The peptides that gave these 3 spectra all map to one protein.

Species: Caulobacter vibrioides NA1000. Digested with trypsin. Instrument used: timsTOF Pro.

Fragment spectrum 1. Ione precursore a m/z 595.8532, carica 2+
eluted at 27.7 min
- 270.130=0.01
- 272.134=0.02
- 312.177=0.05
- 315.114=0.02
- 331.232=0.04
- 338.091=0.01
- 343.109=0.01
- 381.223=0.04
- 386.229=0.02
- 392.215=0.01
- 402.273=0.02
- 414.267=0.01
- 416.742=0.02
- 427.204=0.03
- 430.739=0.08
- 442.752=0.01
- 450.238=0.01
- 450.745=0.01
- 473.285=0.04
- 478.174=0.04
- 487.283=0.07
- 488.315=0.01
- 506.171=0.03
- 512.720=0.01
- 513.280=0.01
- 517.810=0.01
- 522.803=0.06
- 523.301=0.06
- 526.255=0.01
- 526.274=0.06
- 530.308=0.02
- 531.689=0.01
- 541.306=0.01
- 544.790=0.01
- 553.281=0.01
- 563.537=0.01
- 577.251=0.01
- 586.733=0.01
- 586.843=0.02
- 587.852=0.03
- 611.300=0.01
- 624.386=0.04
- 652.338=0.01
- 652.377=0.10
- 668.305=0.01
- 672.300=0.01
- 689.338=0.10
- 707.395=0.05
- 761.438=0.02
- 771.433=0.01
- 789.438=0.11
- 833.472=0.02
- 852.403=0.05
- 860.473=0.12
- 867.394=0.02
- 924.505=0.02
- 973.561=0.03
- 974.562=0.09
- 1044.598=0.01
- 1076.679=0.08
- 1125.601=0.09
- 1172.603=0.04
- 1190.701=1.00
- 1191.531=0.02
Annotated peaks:
331.232: y(3)+
402.273: y(4)+
272.134: b(2)+
652.377: b(6)+
789.438: b(7)+
860.473: b(8)+
430.739: b(8)++
973.561: b(9)+
487.283: b(9)++
1044.598: b(10)+
522.803: b(10)++
771.433: b(7)-H2O+
624.386: a(6)+
761.438: a(7)+
586.843: prec-H2O++
1190.701: prec+
523.301: b(10)++ 13C
Assignment: DRPGLLHALAK
Conf.: secure

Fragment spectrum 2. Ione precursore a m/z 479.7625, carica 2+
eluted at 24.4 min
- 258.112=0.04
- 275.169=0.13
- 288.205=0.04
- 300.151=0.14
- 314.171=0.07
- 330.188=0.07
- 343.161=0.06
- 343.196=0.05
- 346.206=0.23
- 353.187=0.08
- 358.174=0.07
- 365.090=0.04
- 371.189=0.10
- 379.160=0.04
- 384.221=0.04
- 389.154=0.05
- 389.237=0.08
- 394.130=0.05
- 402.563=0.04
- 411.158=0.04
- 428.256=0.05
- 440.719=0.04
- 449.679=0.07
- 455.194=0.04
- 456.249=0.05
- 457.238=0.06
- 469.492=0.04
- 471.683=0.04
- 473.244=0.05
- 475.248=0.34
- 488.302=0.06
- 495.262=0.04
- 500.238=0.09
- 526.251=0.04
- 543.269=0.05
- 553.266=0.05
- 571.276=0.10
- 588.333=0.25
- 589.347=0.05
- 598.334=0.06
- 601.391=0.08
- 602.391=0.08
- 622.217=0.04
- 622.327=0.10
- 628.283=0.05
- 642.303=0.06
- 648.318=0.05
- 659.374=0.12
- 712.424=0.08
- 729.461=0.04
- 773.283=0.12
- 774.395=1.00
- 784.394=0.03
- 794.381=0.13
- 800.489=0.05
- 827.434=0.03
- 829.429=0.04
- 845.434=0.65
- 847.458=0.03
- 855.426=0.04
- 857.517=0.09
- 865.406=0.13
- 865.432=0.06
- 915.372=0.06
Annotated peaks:
275.169: y(3)+
346.206: y(4)+
475.248: y(5)+
588.333: y(6)+
659.374: y(7)+
330.188: y(7)++
774.395: y(8)+
845.434: y(9)+
300.151: b(3)+
371.189: b(4)+
457.238: y(5)-H2O+
827.434: y(9)-H2O+
353.187: b(4)-H2O+
343.196: a(4)+
314.171: int ALE
Assignment: LADALEAAGK
Conf.: secure

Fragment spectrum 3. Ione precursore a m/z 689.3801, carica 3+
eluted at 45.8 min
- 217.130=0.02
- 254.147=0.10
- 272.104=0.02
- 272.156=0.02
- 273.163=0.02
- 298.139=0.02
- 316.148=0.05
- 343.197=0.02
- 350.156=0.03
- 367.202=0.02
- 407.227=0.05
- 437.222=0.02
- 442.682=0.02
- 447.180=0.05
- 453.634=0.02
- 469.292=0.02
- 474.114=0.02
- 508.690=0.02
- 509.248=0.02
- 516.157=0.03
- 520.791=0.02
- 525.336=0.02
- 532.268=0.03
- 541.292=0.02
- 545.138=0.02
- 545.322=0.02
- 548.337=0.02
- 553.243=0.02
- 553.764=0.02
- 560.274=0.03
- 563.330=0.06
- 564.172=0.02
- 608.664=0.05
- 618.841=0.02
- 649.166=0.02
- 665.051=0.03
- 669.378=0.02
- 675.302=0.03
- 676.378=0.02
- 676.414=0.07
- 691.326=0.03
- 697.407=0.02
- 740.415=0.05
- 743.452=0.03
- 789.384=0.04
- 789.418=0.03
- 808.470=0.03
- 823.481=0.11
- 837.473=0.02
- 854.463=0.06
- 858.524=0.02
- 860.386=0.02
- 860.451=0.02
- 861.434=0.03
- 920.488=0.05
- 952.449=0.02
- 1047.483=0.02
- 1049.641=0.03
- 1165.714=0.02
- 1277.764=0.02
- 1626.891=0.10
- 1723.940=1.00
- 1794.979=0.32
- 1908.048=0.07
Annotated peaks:
407.227: y(3)+
563.330: y(4)+
676.414: y(5)+
823.481: y(6)+
1049.641: y(8)+
525.336: y(8)++
1277.764: y(10)+
740.415: y(12)++
1626.891: y(13)+
1723.940: y(14)+
1794.979: y(15)+
1908.048: y(16)+
272.156: b(3)+
343.197: b(4)+
789.384: b(8)+
545.322: y(4)-H2O+
254.147: b(3)-H2O+
298.139: int SDI-H2O
316.148: int SDI
560.274: int PFSDI
675.302: int PFSDID
Assignment: GTLAPFSDIDLLFLRPYK
Conf.: secure

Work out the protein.
Bifunctional uridylyltransferase/uridylyl-removing enzyme (glnD, B8GWX0).

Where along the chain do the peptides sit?
GTLAPFSDIDLLFLRPYK (115-132), LADALEAAGK (801-810), DRPGLLHALAK (855-865).

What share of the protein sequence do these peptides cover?
covered=39; length=940 residues; coverage=4%